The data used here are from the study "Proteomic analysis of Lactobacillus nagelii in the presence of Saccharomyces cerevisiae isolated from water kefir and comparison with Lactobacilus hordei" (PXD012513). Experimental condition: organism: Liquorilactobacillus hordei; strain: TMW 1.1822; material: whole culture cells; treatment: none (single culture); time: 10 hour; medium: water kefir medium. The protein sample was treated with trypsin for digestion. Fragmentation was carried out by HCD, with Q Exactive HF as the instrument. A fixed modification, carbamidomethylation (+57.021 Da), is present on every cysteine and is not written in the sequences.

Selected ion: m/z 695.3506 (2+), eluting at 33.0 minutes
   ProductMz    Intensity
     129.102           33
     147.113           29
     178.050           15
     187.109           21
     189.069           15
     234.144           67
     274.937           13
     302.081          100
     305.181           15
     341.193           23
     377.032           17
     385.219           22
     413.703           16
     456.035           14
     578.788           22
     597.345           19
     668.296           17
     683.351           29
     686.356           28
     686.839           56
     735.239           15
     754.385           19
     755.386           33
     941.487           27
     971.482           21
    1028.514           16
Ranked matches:
- RIDIESEQNASK, fairly high
Calculated mass: 1388.6896 Da
Share of listed intensity explained: 44%
Measured neutral mass: 1388.687 Da
Residues whose order the peaks leave open: R1-D3, I4-Q8
Identified fragments: 129.10 (y1-H2O) | 147.11 (y1) | 234.14 (y2) | 305.18 (y3) | 385.22 (b3) | 413.70 (b7-NH3(2+)) | 578.79 (b10(2+)) | 686.36 (precursor-H2O(2+)) | 686.84 (precursor-NH3(2+)) | 971.48 (b8)